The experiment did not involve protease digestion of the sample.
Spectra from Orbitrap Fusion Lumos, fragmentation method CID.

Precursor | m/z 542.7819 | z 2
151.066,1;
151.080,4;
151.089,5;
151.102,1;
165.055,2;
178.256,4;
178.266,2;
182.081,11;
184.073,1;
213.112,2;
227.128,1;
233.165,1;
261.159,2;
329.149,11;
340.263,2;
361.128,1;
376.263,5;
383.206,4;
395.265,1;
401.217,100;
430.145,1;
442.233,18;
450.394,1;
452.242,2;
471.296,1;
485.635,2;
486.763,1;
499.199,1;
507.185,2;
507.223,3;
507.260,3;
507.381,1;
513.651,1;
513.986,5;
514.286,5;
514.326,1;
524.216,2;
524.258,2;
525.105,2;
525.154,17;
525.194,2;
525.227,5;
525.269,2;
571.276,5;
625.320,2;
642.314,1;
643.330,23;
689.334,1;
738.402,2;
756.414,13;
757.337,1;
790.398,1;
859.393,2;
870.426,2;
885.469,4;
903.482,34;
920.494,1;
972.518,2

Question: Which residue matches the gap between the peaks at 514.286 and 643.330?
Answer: The residue mass of glutamate (E) is 129.043, which matches the gap of 129.044.

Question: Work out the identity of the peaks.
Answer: y1 +Y (182.081), y2 +F (329.149), y3 +L (442.233), y4 +E (571.276), y5 +A (642.314), y6 +D (757.337), y7 +L (870.426), b5 (514.286), b6 +E (643.330), b7 +L (756.414), b8 +F (903.482), b6-H2O (625.320), b7-H2O (738.402), b8-H2O (885.469)

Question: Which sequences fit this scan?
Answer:
#1 TLLDAELFY | 0.99

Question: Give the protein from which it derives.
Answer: Rap guanine nucleotide exchange factor 1 (RAPGEF1, Q13905), residues 849 to 857.

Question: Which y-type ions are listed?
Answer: y1, y2, y3, y4, y5, y6 and y7.

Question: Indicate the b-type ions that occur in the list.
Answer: b5, b6, b7 and b8.

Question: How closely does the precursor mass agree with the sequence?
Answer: By calculation the m/z is 542.7817, which means an error of +0.4 ppm.